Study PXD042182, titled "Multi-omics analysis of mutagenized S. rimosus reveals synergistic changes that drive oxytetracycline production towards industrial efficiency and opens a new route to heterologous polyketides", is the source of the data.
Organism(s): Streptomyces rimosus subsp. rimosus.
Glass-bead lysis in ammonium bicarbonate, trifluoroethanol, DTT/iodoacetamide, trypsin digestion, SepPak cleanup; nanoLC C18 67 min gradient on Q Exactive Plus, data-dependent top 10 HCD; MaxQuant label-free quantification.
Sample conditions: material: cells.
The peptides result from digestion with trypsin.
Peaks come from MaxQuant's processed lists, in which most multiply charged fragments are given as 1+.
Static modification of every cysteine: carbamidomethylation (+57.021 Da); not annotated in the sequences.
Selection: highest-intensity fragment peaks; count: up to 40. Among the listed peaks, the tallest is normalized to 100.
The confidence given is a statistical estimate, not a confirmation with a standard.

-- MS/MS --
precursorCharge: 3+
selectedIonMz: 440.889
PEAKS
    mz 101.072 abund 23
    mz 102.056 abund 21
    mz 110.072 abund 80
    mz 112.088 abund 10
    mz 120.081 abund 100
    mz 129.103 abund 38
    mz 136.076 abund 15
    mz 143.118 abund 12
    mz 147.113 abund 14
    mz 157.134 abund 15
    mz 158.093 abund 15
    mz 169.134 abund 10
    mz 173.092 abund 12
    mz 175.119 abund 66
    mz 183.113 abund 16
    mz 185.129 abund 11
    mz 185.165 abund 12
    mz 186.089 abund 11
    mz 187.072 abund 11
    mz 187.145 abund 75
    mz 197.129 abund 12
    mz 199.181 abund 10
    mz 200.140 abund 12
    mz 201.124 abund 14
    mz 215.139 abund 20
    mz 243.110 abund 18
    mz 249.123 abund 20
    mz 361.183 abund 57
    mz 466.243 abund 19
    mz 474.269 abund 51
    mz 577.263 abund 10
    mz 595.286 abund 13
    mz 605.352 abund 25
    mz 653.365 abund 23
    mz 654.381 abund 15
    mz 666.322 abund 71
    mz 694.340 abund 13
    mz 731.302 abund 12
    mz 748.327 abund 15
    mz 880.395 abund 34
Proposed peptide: KFDADGNVIGER
Match confidence: strong
Elemental formula: C56H89N17O20; Monoisotopic mass: 1319.6470 Da; Matched intensity: 35%; Bond coverage: 5 of 11; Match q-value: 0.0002; Protein's organism: Streptomyces rimosus
What each peak is: [(175.119, "y1"), (361.183, "y3"), (474.269, "y4"), (577.263, "b5"), (748.327, "b7"), (158.093, "y1-17"), (731.302, "b7-17"), (102.056, "E immonium"), (112.088, "R-17 immonium"), (120.081, "F immonium")]